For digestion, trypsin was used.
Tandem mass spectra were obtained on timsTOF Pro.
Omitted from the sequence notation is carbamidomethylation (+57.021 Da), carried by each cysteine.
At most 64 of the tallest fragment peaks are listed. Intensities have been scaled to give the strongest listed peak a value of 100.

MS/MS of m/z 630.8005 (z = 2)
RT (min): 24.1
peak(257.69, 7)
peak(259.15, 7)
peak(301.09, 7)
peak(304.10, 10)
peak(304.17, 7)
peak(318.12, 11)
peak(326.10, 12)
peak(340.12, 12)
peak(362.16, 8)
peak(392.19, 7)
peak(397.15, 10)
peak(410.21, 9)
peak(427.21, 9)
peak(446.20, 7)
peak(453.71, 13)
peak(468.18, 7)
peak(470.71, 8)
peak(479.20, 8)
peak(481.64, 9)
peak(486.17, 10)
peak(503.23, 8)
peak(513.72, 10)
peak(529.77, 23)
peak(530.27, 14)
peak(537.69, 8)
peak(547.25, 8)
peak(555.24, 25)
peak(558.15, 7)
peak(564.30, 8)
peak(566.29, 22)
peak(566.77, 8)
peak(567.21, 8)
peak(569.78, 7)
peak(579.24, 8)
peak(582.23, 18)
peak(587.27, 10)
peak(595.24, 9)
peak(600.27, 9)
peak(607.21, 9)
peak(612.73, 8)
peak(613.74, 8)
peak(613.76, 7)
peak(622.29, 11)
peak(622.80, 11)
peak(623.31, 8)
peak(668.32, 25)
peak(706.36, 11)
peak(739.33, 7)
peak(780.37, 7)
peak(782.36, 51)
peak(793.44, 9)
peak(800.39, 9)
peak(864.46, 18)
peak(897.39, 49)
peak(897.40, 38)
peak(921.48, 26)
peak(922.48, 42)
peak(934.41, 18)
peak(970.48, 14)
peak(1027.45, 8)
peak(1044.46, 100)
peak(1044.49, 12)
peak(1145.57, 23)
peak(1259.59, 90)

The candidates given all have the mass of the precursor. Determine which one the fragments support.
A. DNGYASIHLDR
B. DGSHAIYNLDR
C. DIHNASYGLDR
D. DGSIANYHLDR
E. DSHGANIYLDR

E, peptide DSHGANIYLDR. Matched b and y ions: 1 for A, 5 for B, 2 for C, 1 for D and 10 for E.

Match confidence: 99%
Fragment matches:
921.48,y8
1145.57,y10
529.77,y9^2+
566.29,y4
582.23,b6
864.46,y7
340.12,b3
622.29,parent-NH3^2+
397.15,b4
793.44,y6
468.18,b5